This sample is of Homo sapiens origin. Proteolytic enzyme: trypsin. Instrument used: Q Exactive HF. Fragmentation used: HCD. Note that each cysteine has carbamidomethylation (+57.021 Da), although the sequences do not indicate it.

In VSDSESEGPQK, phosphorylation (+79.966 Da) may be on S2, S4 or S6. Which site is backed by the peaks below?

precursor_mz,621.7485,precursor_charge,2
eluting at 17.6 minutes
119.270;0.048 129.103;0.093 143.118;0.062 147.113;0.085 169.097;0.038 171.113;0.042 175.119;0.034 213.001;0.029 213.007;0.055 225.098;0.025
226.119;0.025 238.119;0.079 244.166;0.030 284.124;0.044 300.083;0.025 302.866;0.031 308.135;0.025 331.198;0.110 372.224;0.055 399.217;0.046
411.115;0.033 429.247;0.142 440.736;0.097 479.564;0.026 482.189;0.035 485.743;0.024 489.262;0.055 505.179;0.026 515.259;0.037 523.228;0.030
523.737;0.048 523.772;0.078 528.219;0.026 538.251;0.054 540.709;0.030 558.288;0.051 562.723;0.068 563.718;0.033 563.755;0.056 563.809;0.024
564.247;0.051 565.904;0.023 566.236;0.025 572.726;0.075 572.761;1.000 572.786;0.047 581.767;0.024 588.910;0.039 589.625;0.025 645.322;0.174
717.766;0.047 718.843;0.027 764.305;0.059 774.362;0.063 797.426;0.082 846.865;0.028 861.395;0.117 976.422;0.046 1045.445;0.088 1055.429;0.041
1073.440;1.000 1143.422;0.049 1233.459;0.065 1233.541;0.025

Position of the modification: S2. Written out: VS[Phospho]DSESEGPQK. Evidence: y8 at 861.395 and y9 at 976.422. Fits S2. Does not fit S4. The ions y6 at 645.322, y7 at 774.362 and y8 at 861.395 fit S2 and not S6.

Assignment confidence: firm
Annotated peaks:
572.76 → p-H3PO4^2
645.32 → y6
429.25 → y4
861.40 → y8
129.10 → y1-H2O
1045.45 → y10-H3PO4
147.11 → y1
774.36 → y7
372.22 → y3
558.29 → y5
1143.42 → y10
976.42 → y9
284.12 → b3-H3PO4
169.10 → b2-H3PO4
523.23 → y10-H3PO4^2